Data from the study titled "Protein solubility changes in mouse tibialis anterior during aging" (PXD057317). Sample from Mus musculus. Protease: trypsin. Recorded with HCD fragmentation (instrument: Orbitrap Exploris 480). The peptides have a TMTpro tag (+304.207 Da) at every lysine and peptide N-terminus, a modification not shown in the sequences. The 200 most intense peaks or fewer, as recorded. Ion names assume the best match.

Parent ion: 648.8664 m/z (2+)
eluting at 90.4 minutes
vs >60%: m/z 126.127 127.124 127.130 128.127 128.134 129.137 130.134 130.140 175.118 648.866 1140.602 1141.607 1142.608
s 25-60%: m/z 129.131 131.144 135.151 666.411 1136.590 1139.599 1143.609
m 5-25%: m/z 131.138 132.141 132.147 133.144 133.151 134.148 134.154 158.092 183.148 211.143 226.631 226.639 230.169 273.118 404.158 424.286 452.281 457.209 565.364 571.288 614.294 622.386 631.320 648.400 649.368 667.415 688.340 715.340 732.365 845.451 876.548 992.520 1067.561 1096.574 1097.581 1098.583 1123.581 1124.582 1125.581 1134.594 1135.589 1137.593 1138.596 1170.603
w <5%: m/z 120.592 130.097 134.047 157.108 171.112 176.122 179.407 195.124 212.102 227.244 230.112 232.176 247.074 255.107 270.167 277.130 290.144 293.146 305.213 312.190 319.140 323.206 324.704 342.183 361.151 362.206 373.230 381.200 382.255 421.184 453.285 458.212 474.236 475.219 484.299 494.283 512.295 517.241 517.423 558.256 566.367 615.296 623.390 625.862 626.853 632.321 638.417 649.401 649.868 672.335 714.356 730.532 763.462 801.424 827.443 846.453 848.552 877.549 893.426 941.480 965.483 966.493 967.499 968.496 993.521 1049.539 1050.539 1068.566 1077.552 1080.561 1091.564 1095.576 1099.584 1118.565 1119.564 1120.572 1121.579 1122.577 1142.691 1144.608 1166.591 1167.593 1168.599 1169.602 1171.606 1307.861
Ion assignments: reporter 126.127, reporter 127.124, reporter 127.130, reporter 128.127, reporter 128.134, reporter 129.131, reporter 129.137, reporter 130.134, reporter 130.140, reporter 131.138, reporter 131.144, reporter 132.141, reporter 132.147, reporter 133.144, reporter 133.151, reporter 134.148, reporter 134.154, reporter 135.151, y1-H2O+ 157.108, y1-NH3+ 158.092, y1+ 175.118, y1+ isotope 176.122, y2-NH3+ 273.118, y2+ 290.144, whole tag 305.213, LTP internal 312.190, PLM internal 342.183, y3-NH3+ 404.158, y3+ 421.184, a1+ 424.286, b1+ 452.281, b1+ isotope 453.285, PLMD internal 457.209, PLMD internal isotope 458.212, y4-NH3+ 517.241, b2+ 565.364, b2+ isotope 566.367, y5-NH3+ 614.294, y5-NH3+ isotope 615.296, y5+ 631.320, y5+ isotope 632.321, a3+ 638.417, precursor++ 648.866, precursor++ isotope 649.368, precursor++ 2nd isotope 649.868, b3+ 666.411, b3+ isotope 667.415, y6-H2O+ 714.356, y6-NH3+ 715.340, y6+ 732.365, b4+ 763.462, y7-H2O+ 827.443, y7+ 845.451, y7+ isotope 846.453, a5+ 848.552, b5+ 876.548, b5+ isotope 877.549
Putative peptide: FLTPLMDR (very high, 99%)
Modified residues: only the fixed ones
Chemical formula: C53[13C]7H98N12[15N]2O15S
Error: -3.8 ppm
Intensity explained: 62%
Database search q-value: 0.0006
Protein: Myosin-binding protein C, fast-type (Mybpc2, Q5XKE0)
Measured neutral mass: 1295.718 Da
Residues the ladder does not order: none